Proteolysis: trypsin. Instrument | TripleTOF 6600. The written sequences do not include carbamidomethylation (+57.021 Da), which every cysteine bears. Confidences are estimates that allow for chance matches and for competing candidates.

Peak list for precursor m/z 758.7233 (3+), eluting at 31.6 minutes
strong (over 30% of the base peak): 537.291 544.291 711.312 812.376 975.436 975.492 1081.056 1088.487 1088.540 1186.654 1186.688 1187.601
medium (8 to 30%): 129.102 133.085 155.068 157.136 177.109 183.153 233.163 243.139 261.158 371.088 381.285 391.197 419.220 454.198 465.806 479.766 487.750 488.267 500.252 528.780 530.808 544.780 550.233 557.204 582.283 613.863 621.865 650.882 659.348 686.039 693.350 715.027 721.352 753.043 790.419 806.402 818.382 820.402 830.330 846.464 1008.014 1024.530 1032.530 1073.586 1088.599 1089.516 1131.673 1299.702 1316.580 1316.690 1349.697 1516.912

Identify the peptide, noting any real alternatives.
IPGLVNHNLEVLYTEYSANK
Est. probability: 99%

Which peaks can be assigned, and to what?
261.16  y2 +NK
419.22  y4 +SA
582.28  y5 +Y
711.31  y6 +E
812.38  y7 +T
975.44  y8 +Y
1088.54  y9 +L
544.78  y9++
1187.60  y10 +V
1032.53  y18++
1081.06  y19++ +P
479.77  b9++
544.29  b10++ +E
1186.65  b11 +V
1299.70  b12 +L
129.10  y1-H2O
183.15  a2
753.04  parent-NH3+++